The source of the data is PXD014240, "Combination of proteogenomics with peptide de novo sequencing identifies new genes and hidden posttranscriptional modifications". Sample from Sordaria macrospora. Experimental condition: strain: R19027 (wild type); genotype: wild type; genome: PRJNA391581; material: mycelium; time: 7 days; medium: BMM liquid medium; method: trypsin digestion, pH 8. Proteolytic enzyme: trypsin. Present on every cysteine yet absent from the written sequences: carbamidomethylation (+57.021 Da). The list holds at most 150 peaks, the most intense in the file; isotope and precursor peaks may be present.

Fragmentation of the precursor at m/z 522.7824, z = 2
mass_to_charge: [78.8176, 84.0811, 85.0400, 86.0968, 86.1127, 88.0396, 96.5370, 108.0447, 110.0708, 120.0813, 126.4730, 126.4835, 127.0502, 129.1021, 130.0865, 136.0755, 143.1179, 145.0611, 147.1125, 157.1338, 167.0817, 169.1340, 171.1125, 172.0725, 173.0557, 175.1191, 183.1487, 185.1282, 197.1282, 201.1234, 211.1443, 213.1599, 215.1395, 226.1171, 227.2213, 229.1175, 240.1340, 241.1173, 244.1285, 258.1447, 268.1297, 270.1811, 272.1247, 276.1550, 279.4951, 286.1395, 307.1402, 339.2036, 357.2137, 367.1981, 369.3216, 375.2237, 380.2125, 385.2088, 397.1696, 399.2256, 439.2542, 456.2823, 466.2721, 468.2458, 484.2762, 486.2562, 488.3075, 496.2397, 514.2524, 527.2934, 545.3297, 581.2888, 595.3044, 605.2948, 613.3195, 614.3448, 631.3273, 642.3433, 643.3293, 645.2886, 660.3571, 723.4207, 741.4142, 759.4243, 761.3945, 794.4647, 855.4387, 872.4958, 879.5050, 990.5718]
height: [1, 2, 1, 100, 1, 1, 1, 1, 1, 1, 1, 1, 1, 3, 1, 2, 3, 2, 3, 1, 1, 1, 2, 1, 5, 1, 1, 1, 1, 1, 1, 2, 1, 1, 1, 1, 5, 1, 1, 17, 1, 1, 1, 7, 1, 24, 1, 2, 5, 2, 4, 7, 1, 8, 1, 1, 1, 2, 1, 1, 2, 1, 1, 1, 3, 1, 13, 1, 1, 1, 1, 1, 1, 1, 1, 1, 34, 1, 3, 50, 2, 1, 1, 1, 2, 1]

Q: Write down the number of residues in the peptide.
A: 10 residues.

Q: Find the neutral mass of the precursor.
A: Computed: 1043.550 Da. Method: (m/z − 1.00728) × 2.

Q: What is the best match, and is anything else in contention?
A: DGIVN[+0.9840]GLVEK [confident, 99%]

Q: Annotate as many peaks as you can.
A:
m/z 84.0811: imm K-NH3
m/z 86.0968: imm L/I
m/z 88.0396: a1
m/z 129.1021: y1-H2O
m/z 130.0865: y1-NH3
m/z 143.1179: GI-CO internal
m/z 145.0611: a2
m/z 147.1125: y1
m/z 171.1125: GI internal
m/z 173.0557: b2
m/z 201.1234: VE-CO internal
m/z 213.1599: IV internal
m/z 229.1175: VE internal
m/z 258.1447: a3
m/z 268.1297: b3-H2O
m/z 270.1811: GIV internal
m/z 272.1247: VN[+0.9840]G internal
m/z 276.1550: y2
m/z 286.1395: b3
m/z 357.2137: y3-H2O
m/z 367.1981: b4-H2O
m/z 375.2237: y3
m/z 380.2125: y7 2+
m/z 385.2088: b4
m/z 399.2256: GLVE internal
m/z 488.3075: y4
m/z 545.3297: y5
m/z 642.3433: y6-H2O
m/z 643.3293: y6-NH3
m/z 660.3571: y6
m/z 741.4142: y7-H2O
m/z 759.4243: y7